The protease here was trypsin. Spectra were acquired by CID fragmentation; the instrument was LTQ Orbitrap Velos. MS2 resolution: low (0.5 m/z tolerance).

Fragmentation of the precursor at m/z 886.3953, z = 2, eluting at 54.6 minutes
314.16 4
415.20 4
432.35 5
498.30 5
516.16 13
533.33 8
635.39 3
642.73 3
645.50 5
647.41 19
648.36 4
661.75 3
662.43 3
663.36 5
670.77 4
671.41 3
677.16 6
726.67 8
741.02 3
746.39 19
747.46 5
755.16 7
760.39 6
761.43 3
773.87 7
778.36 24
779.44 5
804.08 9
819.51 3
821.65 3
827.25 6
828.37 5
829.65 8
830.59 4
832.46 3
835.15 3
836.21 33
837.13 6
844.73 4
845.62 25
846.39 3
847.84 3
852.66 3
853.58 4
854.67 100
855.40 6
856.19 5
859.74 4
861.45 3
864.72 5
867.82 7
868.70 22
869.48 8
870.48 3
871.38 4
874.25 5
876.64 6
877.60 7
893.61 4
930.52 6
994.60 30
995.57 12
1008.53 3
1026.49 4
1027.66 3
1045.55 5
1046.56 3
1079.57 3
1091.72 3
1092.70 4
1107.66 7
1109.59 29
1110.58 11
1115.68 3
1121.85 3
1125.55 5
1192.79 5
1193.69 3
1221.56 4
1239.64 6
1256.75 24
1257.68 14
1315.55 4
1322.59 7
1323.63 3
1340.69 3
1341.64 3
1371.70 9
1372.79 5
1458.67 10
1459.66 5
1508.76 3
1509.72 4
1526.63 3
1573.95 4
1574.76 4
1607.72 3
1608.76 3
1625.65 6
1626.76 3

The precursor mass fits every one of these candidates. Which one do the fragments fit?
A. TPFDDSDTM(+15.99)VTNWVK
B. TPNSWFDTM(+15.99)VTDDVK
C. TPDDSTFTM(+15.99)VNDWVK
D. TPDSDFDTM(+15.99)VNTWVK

D fits best.

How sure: very strong, 99%
Explained peaks: b3 314.16; y3 432.35; b5 516.16; y4 533.33; a6 635.39; y5 647.41; y5 M+1 648.36; b6 663.36; y6 746.39; y6 M+1 747.46; b7-H2O 760.39; b7-H2O M+1 761.43; b7 778.36; b7 M+1 779.44; y14 2+ 836.21; b8-H2O 861.45; y7 893.61; y8 994.60; y8 M+1 995.57; b9 1026.49; b9 M+1 1027.66; y9 1109.59; y9 M+1 1110.58; b10 1125.55; b11-H2O 1221.56; y10 1256.75; y10 M+1 1257.68; b12-H2O 1322.59; b12 1340.69; y11 1371.70; y11 M+1 1372.79; y12 1458.67; y12 M+1 1459.66; b13-NH3 1509.72; b13 1526.63; b14-H2O 1607.72; b14-NH3 1608.76; b14 1625.65; b14 M+1 1626.76